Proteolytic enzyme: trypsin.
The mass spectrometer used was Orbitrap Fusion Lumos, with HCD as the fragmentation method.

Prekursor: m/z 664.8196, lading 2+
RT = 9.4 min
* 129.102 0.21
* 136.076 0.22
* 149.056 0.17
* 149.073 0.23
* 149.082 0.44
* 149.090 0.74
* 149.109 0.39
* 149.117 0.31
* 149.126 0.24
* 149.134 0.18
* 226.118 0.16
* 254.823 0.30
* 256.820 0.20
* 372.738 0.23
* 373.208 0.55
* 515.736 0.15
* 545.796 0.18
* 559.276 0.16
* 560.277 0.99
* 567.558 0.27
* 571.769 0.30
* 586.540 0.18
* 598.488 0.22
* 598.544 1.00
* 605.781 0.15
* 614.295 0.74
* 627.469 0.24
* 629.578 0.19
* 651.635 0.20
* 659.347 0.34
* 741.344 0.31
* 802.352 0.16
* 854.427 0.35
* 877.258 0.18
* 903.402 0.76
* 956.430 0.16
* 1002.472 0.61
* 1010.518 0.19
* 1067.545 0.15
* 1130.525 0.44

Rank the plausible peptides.
TPQVTNEGEPEK 99%

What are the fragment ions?
mz,ion
129.102,y1-H2O+
373.208,y3+
559.276,y5+
605.781,y11-NH3++
614.295,y11++
802.352,y7+
903.402,y8+
956.430,b9+
1002.472,y9+
1130.525,y10+

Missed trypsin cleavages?
Missed cleavages: none.

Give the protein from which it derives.
Nuclear body protein SP140 (SP140, Q13342), residues 304 to 315.

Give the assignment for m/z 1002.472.
That peak, m/z 1002.472, is y9+: the last 9 residues (VTNEGEPEK), charge 1+.